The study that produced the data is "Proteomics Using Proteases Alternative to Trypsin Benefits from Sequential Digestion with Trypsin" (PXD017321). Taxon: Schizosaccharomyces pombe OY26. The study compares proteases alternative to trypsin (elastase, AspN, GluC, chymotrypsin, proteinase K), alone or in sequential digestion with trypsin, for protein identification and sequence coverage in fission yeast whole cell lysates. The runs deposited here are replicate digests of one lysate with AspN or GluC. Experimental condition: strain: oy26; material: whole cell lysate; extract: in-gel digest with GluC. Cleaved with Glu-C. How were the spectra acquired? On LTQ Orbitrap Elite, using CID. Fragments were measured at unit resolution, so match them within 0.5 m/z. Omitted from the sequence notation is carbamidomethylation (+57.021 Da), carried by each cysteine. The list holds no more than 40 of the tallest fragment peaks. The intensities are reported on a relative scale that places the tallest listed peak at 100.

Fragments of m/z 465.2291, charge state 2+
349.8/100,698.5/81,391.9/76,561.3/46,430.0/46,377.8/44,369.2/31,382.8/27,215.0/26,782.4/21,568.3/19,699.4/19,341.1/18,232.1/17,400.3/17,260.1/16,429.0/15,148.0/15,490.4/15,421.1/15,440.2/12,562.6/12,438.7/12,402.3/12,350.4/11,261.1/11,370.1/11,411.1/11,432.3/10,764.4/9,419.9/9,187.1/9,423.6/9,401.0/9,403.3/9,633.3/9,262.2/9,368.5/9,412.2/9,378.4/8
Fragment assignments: 148.0 is y1 +E | 261.1 is y2 +L | 490.4 is y4 +KT | 561.3 is y5 +A | 698.5 is y6 +H | 349.8 is y6^2+ | 430.0 is y7^2+ +C | 232.1 is b2 +AC | 369.2 is b3 +H | 440.2 is b4 +A | 568.3 is b5 +K | 782.4 is b7 +TL | 391.9 is b7^2+ | 764.4 is b7-H2O | 341.1 is a3 | 370.1 is b3 13C | 699.4 is y6 13C
Likeliest peptide: ACHAKTLE (confident)
Formula: C38H64N12O13S
Calculated mass: 928.4437 Da
Error: -0.0 ppm
Bonds covered: 7 of 7
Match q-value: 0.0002
Source protein: Fatty acid synthase subunit beta (fas1, Q9UUG0)
Protein's organism: Schizosaccharomyces pombe
Residues whose order the peaks leave open: none